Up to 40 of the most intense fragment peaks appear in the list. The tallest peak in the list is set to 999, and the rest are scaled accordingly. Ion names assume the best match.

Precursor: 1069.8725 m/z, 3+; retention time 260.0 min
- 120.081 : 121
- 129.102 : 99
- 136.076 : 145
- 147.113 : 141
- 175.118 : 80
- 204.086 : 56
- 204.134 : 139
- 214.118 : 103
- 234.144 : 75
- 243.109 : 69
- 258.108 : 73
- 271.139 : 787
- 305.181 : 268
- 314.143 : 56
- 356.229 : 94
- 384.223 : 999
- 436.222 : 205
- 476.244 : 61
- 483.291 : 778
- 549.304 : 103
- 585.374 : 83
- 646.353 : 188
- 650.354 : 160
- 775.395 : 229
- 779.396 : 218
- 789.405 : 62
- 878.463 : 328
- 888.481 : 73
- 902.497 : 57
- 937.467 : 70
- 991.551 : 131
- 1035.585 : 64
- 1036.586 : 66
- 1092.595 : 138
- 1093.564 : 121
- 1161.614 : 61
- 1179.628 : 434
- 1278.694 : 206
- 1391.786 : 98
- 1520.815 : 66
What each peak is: 147.113 -> y_1 +K; 204.134 -> y_2 +G; 305.181 -> y_3 +T; 436.222 -> y_4 +M; 549.304 -> y_5 +L; 650.354 -> y_6 +T; 779.396 -> y_7 +E; 878.463 -> y_8 +V; 991.551 -> y_9 +L; 1092.595 -> y_10 +T; 1179.628 -> y_11 +S; 1278.694 -> y_12 +V; 1391.786 -> y_13 +L; 1520.815 -> y_14 +E; 214.118 -> b_2 +[+43.0058]-GL; 271.139 -> b_3 +G; 384.223 -> b_4 +L; 483.291 -> b_5 +V; 646.353 -> b_6 +Y; 775.395 -> b_7 +E; 888.481 -> b_8 +L; 129.102 -> y_1-H2O; 1161.614 -> y_11-H2O; 356.229 -> a_4; 258.108 -> int EQ; 136.076 -> immonium Y
Suggested sequence: [+43.0058]-GLGLVYELGNEQDQQELVSTLVETLMTGK (firm)
Monoisotopic mass: 3206.6017 Da
Precursor mass error: -1.9 ppm
Share of listed intensity explained: 86%
Backbone bonds with an ion: 21 of 28
Order not fixed by the main ion series: G1-L2, G9-Q15

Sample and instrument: Sample species: Homo sapiens. Recorded for this sample: material: cell line; strain: 59M. Protease used: trypsin. Fragmentation = HCD.